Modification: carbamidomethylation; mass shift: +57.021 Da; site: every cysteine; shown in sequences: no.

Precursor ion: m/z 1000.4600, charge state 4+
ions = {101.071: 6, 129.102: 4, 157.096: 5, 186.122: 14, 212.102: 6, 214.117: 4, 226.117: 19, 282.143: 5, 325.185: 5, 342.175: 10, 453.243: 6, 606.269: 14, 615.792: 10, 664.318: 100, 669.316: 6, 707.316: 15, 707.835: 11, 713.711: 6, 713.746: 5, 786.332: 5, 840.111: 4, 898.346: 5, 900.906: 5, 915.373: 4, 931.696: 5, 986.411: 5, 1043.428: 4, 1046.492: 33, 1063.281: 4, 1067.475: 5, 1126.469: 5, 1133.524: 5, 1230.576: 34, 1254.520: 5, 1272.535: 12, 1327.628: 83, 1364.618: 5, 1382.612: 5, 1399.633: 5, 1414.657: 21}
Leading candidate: NVQQDNSEAGTQPQVQTDAQQTSQSPPSPELTSEENK via the M+1 peak, probability 85%
PTMs: none; Calculated mass: 3996.8057 Da; Bond coverage: 14 of 36; Source protein: Heat shock protein 105 kDa (HSPH1, Q92598); Position in protein: 530-566; Protein's organism: Homo sapiens; Precursor neutral mass: 3997.811 Da (M+1 peak)
What each peak is: imm Q = 101.071, y1-H2O+ = 129.102, a2+ = 186.122, b2+ = 214.117, internal QP = 226.117, internal SPP = 282.143, internal PQV = 325.185, b3+ = 342.175, internal QPQV = 453.243, y5+ = 606.269, y11++ = 615.792, y12++ = 664.318, internal PQVQTD = 669.316, y6+ = 707.316, y13++ = 707.835, b7+ = 786.332, b8-NH3+ = 898.346, b8+ = 915.373, b9+ = 986.411, b10+ = 1043.428, y9+ = 1046.492, b11-H2O+ = 1126.469, y10+ = 1133.524, y11+ = 1230.576, b12-H2O+ = 1254.520, b12+ = 1272.535, y12+ = 1327.628, y13+ = 1414.657

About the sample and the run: This sample is of Homo sapiens origin. Recorded for this sample: strain: HEK293; material: cells; method: SILAC labelling; fraction: 06. The digesting enzyme was trypsin. The method of fragmentation was HCD.